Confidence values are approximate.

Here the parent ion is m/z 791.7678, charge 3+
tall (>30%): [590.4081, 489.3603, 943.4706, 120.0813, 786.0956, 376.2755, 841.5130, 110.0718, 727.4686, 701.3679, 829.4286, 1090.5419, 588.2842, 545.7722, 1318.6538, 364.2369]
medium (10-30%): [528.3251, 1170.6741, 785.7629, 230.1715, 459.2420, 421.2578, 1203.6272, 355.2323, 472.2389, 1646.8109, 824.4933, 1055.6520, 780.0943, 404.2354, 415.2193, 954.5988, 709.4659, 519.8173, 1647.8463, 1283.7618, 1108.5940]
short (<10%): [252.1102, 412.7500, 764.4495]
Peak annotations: 376.2755 -> y1 +K[+229.1629], 489.3603 -> y2 +L, 590.4081 -> y3 +T, 727.4686 -> y4 +H, 364.2369 -> y4(2+), 841.5130 -> y5 +N, 421.2578 -> y5(2+), 954.5988 -> y6 +L, 1055.6520 -> y7 +T, 528.3251 -> y7(2+), 1170.6741 -> y8 +D, 1283.7618 -> y9 +I, 459.2420 -> b2 +[+229.1629]-ND, 588.2842 -> b3 +E, 701.3679 -> b4 +I, 829.4286 -> b5 +Q, 943.4706 -> b6 +N, 1090.5419 -> b7 +F, 1203.6272 -> b8 +I, 1318.6538 -> b9 +D, 1646.8109 -> b12 +TLN, 709.4659 -> y4-H2O, 355.2323 -> y4-H2O(2+), 824.4933 -> y5-NH3, 412.7500 -> y5-NH3(2+), 519.8173 -> y7-NH3(2+), 785.7629 -> precursor-H2O(3+), 786.0956 -> precursor-NH3(3+), 252.1102 -> internal NH, 110.0718 -> imm(H), 120.0813 -> imm(F), 230.1715 -> tag ion
Candidate sequences:
1. [+229.1629]-NDEIQNFIDTLNHTLK[+229.1629] (confidence 99%)
PTMs: a TMT 6/10/11-plex tag on the N-terminus and a TMT 6/10/11-plex tag on K16; Mass error: +3.1 ppm; Intensity explained: 91%; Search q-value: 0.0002; Neutral mass: 2372.282 Da

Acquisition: The sample derives from Rattus norvegicus. Sample conditions: material: adenohypophysis; multiplexed conditions: negative control and GnRH (gonadorelin) treated. Proteolysis was carried out with trypsin. Tandem mass spectra were obtained on Q Exactive HF by means of HCD fragmentation.